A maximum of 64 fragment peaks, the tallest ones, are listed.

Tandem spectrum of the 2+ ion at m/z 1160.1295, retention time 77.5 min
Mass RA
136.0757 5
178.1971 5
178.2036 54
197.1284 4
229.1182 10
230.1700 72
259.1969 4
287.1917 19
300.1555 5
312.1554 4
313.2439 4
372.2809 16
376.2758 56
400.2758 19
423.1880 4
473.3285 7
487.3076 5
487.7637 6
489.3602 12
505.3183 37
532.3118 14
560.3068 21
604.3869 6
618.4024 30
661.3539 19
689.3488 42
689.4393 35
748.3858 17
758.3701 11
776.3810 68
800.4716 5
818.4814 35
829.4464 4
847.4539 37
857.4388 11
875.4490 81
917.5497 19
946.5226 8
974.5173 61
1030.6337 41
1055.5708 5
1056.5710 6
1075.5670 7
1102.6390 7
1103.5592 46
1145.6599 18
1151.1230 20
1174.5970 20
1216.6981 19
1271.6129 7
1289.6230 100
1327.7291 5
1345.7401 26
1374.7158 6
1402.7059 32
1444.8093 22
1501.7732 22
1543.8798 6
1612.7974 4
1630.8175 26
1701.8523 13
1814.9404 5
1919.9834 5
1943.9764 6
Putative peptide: (tmt)-GLC(cam)ESVVEADLVEALEK(tmt)
Est. probability: 99%
Not ruled out: -
Modified residues: a TMT 6/10/11-plex tag on the N-terminus, carbamidomethylation on C3 and a TMT 6/10/11-plex tag on K17; Elemental formula: C95[13C]8H173N21[15N]2O34S; Precursor error: -0.0 ppm; Species: Mus musculus; Precursor neutral mass: 2318.244 Da; Residues whose order the peaks leave open: none
Annotation:
229.1182  int(VE)
230.1700  tag ion
259.1969  a(1)
287.1917  b(1)
300.1555  int(VEA)
372.2809  a(2)
376.2758  y(1)
400.2758  b(2)
487.3076  y(2)-H2O
505.3183  y(2)
532.3118  a(3)
560.3068  b(3)
618.4024  y(3)
661.3539  a(4)
689.3488  b(4)
689.4393  y(4)
748.3858  a(5)
758.3701  b(5)-H2O
776.3810  b(5)
800.4716  y(5)-H2O
818.4814  y(5)
847.4539  a(6)
857.4388  b(6)-H2O
875.4490  b(6)
917.5497  y(6)
946.5226  a(7)
974.5173  b(7)
1030.6337  y(7)
1075.5670  a(8)
1103.5592  b(8)
1145.6599  y(8)
1151.1230  parent-H2O++
1174.5970  b(9)
1216.6981  y(9)
1271.6129  b(10)-H2O
1289.6230  b(10)
1327.7291  y(10)-H2O
1345.7401  y(10)
1374.7158  a(11)
1402.7059  b(11)
1444.8093  y(11)
1501.7732  b(12)
1543.8798  y(12)
1612.7974  b(13)-H2O
1630.8175  b(13)
1701.8523  b(14)
1814.9404  b(15)
1919.9834  y(15)
1943.9764  b(16)

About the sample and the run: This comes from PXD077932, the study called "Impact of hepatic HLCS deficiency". Origin (species): Mus musculus. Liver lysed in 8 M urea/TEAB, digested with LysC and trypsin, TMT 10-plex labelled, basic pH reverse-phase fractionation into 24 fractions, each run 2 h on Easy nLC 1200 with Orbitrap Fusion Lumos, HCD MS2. Recorded for this sample: run type: fraction series; material: liver; genotype: Hlcs floxed; time: 24 h fasted; tmt mix: eGFP-injected control and iCre-injected Hlcs liver knockout; fraction: 15. Digest: trypsin. Acquisition: HCD on Orbitrap Fusion Lumos.